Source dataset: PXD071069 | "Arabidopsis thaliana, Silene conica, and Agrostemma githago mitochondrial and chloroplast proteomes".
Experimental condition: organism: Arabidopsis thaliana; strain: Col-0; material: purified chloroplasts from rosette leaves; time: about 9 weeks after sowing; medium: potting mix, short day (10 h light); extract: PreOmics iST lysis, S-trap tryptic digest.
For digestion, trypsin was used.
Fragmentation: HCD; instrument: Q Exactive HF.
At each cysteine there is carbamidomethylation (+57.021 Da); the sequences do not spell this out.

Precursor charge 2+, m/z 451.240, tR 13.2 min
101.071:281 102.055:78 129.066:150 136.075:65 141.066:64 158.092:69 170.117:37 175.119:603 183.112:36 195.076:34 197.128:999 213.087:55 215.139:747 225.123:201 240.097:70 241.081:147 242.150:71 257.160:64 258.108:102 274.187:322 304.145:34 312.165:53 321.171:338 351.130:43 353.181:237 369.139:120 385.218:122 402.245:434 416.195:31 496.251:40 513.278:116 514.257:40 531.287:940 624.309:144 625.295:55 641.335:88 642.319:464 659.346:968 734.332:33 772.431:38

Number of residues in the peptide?
It contains 7 residues.

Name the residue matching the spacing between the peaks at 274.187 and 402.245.
The gap amounts to 128.058; the matching residue is glutamine (Q) at residue mass 128.059.

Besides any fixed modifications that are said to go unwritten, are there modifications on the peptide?
Nope.

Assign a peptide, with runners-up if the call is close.
ELQEQVR (very strong)

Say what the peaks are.
Imm-Q	101.07
a1	102.06
y1-NH3	158.09
y1	175.12
a2	215.14
b2-H2O	225.12
int(QE-H2O)	240.10
int(LQ)	242.15
y2-NH3	257.16
int(QE)	258.11
y2	274.19
y5-H2O^2	321.17
b3-H2O	353.18
y3-NH3	385.22
y3	402.25
y4-H2O	513.28
y4-NH3	514.26
y4	531.29
y5-H2O	641.34
y5-NH3	642.32
y5	659.35
y6	772.43

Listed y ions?
y1, y2, y3, y4, y5 and y6.

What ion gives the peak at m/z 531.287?
You are looking at y4 at m/z 531.287, which corresponds to the last 4 residues (EQVR), charge 1+.

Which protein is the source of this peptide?
Tetratricopeptide repeat domain-containing protein PYG7, chloroplastic (PYG7, B9DHG0, Arabidopsis thaliana), residues 156 to 162 (other genes whose proteins hold it: 1).